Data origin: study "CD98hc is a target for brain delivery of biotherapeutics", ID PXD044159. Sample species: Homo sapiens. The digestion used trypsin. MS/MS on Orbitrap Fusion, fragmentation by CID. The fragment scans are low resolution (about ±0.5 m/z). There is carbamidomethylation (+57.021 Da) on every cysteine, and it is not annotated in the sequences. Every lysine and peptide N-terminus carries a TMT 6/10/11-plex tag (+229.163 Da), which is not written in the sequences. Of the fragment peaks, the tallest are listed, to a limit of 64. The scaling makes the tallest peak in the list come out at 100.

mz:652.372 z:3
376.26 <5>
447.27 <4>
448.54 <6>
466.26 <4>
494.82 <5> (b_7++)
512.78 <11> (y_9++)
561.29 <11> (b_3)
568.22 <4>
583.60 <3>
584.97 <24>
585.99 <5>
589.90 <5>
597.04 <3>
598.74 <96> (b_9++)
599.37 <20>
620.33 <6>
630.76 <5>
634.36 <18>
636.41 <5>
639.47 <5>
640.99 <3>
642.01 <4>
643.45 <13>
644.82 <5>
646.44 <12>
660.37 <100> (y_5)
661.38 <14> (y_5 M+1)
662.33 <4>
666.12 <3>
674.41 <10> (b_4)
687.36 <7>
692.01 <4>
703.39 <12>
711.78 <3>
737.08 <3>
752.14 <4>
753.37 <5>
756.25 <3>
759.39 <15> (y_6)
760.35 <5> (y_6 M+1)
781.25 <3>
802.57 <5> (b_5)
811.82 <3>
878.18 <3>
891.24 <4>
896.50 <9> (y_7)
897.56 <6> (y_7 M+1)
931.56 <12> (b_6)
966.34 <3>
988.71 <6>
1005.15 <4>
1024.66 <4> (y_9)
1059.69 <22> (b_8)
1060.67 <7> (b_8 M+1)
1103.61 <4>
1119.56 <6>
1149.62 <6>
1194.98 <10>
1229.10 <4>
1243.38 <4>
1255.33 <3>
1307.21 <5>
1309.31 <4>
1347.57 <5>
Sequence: FALLQEGAHVPLQFR
Confidence in the match: 0.99
Modified residues: only the fixed ones
Elemental formula: C89[13C]4H144N23[15N]O22
Bond coverage: 8 of 14
Protein match: Immunoglobulin superfamily member 1 (IGSF1, Q8N6C5)
Location: 904-918
Species: Homo sapiens